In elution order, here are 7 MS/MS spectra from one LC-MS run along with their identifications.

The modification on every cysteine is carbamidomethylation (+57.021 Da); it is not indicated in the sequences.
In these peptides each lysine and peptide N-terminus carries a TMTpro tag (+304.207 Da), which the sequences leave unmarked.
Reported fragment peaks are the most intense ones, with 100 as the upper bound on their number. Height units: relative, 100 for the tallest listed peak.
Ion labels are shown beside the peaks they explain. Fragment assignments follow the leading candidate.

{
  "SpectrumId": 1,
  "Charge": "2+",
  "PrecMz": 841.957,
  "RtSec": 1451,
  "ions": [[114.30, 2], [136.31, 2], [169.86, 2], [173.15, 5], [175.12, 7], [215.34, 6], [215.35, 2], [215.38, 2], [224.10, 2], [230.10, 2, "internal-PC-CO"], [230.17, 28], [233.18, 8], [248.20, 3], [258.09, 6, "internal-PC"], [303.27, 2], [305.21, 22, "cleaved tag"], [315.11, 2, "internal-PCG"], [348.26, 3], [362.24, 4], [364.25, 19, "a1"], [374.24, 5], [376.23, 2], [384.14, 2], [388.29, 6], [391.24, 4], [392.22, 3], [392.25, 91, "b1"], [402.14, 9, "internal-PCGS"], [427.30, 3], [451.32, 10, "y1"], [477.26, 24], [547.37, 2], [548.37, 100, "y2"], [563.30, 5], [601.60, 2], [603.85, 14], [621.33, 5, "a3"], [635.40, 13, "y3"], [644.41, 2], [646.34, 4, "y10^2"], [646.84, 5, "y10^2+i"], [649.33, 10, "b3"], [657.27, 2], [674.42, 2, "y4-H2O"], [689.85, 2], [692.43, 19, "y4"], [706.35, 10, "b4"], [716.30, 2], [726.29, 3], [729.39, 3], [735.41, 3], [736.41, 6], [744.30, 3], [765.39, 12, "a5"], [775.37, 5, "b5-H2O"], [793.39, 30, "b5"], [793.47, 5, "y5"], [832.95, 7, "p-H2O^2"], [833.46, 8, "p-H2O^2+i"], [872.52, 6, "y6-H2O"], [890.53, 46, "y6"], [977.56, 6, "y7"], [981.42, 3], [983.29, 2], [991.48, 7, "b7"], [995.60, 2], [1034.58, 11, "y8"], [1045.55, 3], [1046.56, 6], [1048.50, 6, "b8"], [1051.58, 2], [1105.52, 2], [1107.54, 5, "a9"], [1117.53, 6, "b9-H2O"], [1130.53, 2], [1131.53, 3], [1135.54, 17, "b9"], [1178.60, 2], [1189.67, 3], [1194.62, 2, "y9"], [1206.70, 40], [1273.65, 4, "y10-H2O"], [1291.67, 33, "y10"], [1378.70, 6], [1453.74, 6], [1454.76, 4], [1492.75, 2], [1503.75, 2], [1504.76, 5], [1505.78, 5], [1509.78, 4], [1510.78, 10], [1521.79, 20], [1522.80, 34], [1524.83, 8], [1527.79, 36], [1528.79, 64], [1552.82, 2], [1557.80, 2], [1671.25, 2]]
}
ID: SPCGSPTGSPK
How sure: very high, 99%
Molecular formula: C59[13C]14H121N15[15N]4O23S
Backbone bonds with an ion: 10 of 10
Protein: E3 ubiquitin-protein ligase CBL-B (CBLB, Q13191)

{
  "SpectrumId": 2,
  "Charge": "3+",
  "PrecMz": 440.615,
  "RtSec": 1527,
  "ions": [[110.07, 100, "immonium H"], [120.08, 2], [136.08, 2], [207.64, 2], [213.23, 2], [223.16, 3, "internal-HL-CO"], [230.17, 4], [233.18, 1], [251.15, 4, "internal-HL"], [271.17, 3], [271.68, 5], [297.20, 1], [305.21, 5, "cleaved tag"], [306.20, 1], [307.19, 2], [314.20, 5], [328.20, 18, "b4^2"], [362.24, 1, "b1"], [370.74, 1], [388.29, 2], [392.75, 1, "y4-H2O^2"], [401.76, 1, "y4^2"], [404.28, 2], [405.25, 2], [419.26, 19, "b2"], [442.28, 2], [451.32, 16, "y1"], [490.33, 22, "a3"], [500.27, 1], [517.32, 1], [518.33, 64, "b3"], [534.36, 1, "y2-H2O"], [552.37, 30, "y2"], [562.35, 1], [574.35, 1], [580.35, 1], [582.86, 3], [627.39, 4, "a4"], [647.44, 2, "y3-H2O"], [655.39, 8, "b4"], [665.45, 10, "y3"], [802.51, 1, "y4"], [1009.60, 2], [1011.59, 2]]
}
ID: GGVHLTK
How sure: very high, 99%
Molecular formula: C47[13C]14H104N12[15N]4O15
Backbone bonds with an ion: 6 of 6
Protein: Succinate--CoA ligase [GDP-forming] subunit beta, mitochondrial (SUCLG2, Q96I99)

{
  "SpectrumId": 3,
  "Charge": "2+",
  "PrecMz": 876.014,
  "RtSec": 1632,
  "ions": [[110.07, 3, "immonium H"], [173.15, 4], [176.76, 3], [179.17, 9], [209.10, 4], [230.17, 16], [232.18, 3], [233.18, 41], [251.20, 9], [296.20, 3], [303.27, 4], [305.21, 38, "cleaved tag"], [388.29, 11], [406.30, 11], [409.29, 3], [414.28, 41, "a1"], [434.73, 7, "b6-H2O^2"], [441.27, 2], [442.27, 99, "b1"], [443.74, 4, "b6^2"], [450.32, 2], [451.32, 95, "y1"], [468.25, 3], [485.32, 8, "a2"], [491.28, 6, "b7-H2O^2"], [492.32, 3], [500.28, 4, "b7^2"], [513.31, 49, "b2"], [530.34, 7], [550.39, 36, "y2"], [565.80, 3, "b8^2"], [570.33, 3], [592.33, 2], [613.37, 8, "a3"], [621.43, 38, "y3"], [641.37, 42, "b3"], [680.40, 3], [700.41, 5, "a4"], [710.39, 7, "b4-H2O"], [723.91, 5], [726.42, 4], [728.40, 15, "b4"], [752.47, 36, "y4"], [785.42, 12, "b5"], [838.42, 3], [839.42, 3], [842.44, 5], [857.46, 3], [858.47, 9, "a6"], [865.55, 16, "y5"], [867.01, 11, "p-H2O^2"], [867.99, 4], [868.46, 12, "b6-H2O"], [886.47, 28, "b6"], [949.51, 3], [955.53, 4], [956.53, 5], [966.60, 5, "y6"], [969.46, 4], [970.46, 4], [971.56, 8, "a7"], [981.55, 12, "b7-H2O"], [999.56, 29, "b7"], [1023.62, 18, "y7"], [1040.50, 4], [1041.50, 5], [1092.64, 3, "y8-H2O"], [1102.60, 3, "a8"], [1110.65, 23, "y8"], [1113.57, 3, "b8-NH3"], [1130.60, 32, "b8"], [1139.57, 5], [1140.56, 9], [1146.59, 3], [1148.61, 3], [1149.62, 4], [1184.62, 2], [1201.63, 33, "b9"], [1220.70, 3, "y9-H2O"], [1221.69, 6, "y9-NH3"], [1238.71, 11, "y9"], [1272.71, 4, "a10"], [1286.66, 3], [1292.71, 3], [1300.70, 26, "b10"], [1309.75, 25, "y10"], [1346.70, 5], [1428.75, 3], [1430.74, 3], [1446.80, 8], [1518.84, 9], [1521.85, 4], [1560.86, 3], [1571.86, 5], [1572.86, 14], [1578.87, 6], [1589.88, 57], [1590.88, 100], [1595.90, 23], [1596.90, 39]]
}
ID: HAQSGTIMAVK
How sure: very high, 99%
Molecular formula: C64[13C]14H133N17[15N]4O21S
Backbone bonds with an ion: 10 of 10
Protein: Dual specificity mitogen-activated protein kinase kinase 3 (MAP2K3, P46734)

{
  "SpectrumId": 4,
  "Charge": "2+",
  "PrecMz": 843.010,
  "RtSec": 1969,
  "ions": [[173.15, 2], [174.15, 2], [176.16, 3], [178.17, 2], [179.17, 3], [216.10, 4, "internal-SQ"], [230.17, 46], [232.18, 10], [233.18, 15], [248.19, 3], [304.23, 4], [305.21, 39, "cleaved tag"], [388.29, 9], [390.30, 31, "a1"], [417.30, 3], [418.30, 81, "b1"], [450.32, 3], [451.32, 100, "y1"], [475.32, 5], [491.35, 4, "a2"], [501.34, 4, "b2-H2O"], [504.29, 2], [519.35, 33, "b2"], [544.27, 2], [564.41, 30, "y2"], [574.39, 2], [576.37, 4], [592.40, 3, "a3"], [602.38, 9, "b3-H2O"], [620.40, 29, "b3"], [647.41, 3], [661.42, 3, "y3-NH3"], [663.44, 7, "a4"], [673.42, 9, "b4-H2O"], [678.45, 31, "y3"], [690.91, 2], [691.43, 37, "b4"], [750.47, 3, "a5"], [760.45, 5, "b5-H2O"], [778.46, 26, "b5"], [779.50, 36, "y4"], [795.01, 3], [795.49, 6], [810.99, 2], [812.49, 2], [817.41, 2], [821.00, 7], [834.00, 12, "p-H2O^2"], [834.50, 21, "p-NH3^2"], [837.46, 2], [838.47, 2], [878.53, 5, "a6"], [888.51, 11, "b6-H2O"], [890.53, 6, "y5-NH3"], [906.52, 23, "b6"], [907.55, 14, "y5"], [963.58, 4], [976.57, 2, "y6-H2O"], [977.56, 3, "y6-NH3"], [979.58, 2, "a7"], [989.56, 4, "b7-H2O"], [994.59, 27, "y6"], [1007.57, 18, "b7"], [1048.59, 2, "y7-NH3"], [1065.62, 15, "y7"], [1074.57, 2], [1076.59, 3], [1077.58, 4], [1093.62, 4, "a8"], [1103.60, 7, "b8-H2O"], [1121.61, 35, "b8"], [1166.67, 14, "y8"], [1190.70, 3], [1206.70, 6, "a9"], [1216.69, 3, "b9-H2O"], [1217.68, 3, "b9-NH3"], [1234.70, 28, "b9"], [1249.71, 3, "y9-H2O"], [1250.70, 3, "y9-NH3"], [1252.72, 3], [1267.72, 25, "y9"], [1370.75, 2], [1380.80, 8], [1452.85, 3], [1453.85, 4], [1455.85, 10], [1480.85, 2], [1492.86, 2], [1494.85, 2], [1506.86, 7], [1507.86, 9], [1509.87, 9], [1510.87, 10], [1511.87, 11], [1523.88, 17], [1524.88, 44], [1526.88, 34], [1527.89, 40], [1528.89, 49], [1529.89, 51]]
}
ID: LTTASQTNIK
How sure: very high, 99%
Molecular formula: C61[13C]14H131N15[15N]4O23
Backbone bonds with an ion: 9 of 9
Protein: U3 small nucleolar RNA-associated protein NOL7 (NOL7, Q9UMY1)

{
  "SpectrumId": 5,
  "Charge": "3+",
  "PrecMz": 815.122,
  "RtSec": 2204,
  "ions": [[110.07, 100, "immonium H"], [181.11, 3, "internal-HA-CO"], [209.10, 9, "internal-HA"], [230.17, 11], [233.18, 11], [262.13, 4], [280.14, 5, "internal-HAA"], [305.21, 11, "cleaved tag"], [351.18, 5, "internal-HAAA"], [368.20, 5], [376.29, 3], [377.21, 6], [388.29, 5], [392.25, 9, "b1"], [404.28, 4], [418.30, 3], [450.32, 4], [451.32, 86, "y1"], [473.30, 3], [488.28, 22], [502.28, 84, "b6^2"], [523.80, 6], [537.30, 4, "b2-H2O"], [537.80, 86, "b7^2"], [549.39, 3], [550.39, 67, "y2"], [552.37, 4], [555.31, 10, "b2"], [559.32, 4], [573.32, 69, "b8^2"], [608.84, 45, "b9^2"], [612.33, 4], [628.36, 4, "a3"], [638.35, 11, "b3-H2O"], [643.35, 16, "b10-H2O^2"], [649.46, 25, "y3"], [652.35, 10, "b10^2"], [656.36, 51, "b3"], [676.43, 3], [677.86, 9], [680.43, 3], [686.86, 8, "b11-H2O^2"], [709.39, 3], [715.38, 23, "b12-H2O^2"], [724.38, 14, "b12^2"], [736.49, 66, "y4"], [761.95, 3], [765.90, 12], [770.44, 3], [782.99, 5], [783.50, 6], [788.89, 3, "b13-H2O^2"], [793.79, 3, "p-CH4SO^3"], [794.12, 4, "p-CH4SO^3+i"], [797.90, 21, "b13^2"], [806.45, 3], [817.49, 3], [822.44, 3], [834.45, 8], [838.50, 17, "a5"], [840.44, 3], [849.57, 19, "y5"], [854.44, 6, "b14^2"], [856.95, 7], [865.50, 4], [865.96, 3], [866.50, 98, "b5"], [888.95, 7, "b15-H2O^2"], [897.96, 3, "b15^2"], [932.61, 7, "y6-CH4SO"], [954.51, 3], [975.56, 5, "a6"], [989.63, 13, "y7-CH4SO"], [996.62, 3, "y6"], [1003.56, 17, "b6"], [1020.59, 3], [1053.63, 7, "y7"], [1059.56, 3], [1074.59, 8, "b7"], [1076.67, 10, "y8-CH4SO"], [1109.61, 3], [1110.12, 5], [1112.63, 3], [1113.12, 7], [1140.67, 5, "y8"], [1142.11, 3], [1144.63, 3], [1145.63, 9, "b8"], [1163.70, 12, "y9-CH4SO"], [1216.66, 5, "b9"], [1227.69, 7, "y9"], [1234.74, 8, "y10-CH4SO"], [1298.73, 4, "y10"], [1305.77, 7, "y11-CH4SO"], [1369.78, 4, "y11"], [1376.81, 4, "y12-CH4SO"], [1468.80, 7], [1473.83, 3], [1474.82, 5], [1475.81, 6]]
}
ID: SYTPLHAAASSGM(+15.99)ISVVK
How sure: very high, 99%
Molecular formula: C96[13C]14H181N23[15N]4O32S
Backbone bonds with an ion: 16 of 17
Protein: Serine/threonine-protein phosphatase 6 regulatory ankyrin repeat subunit A (ANKRD28, O15084)

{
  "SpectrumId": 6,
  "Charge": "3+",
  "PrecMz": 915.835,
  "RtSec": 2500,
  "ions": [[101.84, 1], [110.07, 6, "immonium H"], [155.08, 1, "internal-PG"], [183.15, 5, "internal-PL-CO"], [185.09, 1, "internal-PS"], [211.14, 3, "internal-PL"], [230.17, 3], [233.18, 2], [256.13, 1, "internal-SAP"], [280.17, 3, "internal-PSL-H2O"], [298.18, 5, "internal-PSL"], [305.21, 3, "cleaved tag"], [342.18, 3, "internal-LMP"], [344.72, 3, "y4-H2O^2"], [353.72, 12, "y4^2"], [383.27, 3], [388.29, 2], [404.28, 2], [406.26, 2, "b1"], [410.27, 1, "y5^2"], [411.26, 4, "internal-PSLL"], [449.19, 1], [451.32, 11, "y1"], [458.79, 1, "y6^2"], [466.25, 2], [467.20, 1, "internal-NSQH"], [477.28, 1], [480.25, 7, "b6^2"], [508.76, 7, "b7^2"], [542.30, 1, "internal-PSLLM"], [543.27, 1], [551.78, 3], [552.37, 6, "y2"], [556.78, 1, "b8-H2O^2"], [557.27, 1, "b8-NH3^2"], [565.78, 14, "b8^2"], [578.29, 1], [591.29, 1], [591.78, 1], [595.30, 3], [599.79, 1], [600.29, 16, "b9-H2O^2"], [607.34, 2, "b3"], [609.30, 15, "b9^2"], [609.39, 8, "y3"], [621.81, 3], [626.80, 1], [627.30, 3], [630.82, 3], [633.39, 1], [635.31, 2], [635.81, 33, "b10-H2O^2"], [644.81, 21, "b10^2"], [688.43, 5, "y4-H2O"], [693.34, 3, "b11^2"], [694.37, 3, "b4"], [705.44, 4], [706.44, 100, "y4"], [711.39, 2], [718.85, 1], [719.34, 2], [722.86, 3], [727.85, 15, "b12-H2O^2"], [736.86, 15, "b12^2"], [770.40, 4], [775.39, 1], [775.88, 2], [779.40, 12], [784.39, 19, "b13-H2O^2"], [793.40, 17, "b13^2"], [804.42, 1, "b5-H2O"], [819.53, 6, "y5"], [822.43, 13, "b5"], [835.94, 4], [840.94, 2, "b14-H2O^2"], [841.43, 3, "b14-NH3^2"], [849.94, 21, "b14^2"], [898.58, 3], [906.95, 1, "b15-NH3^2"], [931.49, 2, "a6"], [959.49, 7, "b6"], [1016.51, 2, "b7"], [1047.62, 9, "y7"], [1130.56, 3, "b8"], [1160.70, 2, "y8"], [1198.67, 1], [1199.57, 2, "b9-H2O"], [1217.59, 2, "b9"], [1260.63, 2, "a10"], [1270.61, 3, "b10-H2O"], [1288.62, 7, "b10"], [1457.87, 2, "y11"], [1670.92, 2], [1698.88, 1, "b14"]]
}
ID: TSNSQHGNSAPSLLMPLPGTK
How sure: very high, 99%
Molecular formula: C106[13C]14H199N29[15N]4O37S
Backbone bonds with an ion: 19 of 20
Protein: Synergin gamma (SYNRG, Q9UMZ2)

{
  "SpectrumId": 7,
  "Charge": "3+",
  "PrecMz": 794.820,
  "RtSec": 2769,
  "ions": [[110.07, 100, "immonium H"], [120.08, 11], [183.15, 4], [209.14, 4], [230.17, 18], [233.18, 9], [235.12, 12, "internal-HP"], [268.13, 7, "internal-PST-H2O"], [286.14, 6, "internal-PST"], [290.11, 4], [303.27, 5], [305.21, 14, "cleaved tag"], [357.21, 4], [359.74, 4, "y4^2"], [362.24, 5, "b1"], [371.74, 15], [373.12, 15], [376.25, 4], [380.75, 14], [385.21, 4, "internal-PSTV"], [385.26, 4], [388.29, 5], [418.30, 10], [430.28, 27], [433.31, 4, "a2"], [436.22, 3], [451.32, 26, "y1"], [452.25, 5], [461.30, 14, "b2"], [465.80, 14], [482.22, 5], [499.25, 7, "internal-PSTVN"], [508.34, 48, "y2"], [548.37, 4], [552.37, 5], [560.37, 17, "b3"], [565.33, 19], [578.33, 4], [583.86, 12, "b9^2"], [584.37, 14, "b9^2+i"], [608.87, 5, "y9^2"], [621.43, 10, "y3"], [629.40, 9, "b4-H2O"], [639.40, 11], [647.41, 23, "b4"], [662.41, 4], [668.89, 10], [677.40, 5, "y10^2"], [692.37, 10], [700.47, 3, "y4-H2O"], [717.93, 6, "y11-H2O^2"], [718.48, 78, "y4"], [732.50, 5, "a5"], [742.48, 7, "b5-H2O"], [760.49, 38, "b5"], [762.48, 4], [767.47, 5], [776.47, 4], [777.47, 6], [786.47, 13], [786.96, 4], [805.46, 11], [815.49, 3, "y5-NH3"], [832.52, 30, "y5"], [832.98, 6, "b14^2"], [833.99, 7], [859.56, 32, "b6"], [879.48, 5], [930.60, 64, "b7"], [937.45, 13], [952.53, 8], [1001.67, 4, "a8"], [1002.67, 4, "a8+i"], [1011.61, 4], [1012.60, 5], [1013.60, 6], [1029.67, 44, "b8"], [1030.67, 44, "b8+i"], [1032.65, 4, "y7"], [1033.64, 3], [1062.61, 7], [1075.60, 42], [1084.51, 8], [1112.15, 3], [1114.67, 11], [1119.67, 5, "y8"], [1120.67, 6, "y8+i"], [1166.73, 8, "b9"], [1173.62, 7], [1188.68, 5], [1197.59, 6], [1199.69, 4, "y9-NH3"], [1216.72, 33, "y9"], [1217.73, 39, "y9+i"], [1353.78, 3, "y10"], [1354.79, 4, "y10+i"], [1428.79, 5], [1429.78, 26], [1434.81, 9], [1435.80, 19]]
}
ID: GVVSLVAVHPSTVNPLGK
How sure: very high, 99%
Molecular formula: C96[13C]14H186N24[15N]4O29
Backbone bonds with an ion: 16 of 17
Protein: Transcription factor Dp-1 (TFDP1, Q14186)

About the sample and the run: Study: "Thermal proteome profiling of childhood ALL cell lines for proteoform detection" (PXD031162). In terms of species, the sample is from Homo sapiens. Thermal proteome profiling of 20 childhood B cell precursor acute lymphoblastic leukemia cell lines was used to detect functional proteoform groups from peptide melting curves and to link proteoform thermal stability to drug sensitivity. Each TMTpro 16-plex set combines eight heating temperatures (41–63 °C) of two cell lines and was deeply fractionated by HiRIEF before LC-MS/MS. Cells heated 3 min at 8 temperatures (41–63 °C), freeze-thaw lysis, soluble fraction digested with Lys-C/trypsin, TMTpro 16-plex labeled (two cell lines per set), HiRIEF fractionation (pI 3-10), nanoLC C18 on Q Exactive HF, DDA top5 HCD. Sample conditions: material: cells; health: childhood B cell precursor acute lymphoblastic leukemia; extract: soluble protein after heat treatment; fraction: 57. Digested with trypsin. The peptide ions were fragmented by HCD; the mass spectrometer was Q Exactive HF.